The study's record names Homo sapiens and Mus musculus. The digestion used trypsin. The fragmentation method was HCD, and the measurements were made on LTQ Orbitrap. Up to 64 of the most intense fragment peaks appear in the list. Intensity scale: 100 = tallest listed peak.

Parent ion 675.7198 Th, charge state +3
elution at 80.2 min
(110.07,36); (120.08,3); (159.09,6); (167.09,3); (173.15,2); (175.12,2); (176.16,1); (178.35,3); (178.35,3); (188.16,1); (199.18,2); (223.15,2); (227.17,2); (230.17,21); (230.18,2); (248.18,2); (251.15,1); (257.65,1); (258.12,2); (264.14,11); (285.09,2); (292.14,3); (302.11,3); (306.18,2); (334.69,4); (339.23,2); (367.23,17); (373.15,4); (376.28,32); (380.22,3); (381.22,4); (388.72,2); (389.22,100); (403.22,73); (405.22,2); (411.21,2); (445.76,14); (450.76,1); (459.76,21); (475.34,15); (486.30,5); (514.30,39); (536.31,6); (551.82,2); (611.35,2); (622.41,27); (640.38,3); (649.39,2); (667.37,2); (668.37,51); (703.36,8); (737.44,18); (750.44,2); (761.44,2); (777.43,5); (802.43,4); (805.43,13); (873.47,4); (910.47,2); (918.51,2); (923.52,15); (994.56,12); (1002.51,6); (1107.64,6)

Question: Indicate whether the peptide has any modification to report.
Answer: The answer is yes: a TMT 6/10/11-plex tag on the N-terminus and a TMT 6/10/11-plex tag on K13.

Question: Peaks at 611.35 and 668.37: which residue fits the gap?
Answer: That is a gap of 57.02, so it matches glycine (G) (residue mass 57.02).

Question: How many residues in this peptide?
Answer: 13 amino acid residues.

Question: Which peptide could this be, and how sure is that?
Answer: [TMT6plex]-HFPGHLLAWDFVK[TMT6plex]
Estimated probability: 99%

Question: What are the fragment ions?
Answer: 376.28 is y_1; 475.34 is y_2; 622.41 is y_3; 737.44 is y_4; 923.52 is y_5; 994.56 is y_6; 1107.64 is y_7; 367.23 is b_1; 514.30 is b_2; 257.65 is b_2++; 611.35 is b_3; 306.18 is b_3++; 668.37 is b_4; 334.69 is b_4++; 805.43 is b_5; 403.22 is b_5++; 918.51 is b_6; 459.76 is b_6++; 551.82 is b_8++; 450.76 is b_6-H2O++; 339.23 is a_1; 486.30 is a_2; 640.38 is a_4; 777.43 is a_5; 199.18 is LL-CO internal; 223.15 is HL-CO internal; 227.17 is LL internal; 251.15 is HL internal; 258.12 is AW internal; 292.14 is PGH internal; 302.11 is WD internal; 373.15 is AWD internal; 405.22 is PGHL internal; 110.07 is imm(H); 120.08 is imm(F); 159.09 is imm(W); 230.17 is whole tag

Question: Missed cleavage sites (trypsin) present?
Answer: There are none.

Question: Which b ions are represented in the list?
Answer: b1, b2, b3, b4, b5, b6 and b8.

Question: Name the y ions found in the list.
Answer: y1, y2, y3, y4, y5, y6 and y7.